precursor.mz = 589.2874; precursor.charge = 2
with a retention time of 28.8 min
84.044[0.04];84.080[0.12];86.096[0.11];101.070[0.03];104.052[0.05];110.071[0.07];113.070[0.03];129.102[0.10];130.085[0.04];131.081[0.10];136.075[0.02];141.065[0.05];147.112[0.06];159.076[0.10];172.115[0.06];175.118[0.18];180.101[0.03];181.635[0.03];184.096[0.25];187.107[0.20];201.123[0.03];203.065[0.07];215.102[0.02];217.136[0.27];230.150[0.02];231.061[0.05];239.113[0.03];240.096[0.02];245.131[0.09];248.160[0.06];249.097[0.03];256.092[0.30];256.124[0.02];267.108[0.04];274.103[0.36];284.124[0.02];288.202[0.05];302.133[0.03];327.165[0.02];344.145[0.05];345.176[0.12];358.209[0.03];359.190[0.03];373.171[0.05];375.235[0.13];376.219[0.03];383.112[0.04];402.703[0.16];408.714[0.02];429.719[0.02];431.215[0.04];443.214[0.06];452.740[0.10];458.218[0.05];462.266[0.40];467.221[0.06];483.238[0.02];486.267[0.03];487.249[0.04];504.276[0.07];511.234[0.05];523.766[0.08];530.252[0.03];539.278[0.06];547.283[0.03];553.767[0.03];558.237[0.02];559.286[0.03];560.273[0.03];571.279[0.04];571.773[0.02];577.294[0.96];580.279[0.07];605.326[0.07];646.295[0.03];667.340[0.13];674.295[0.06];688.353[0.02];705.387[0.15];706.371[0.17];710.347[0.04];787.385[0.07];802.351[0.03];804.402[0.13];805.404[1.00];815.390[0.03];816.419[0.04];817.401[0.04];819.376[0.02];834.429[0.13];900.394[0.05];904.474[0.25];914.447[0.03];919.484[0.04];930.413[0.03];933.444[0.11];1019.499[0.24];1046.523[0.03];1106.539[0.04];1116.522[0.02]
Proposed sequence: DDIQTTEVTR
Certainty: very strong, 99%
Other possibilities: nothing close
Modifications: none
Monoisotopic mass: 1176.5622 Da
Precursor mass error: -1.7 ppm
Share of listed intensity explained: 17%
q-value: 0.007
Identified fragments:
y1 +R 175.118
y3 +VT 375.235
y4 +E 504.276
y5 +T 605.326
y6 +T 706.371
y7 +Q 834.429
b2 +DD 231.061
b3 +I 344.145
b6 +QTT 674.295
y3-NH3 358.209
y4-H2O 486.267
y4-NH3 487.249
y6-NH3 2+ 345.176
y7-H2O 816.419
y7-NH3 817.401
y7-H2O 2+ 408.714
a2 203.065
precursor-H2O 2+ 580.279
immonium E-H2O 84.044
immonium L/I 86.096
immonium Q 101.070

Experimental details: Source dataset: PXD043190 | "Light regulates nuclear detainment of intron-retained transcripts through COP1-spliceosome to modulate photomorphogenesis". The analysed material came from Arabidopsis thaliana. The digest was prepared with trypsin. MS2 spectra: HCD, acquired on Orbitrap Fusion.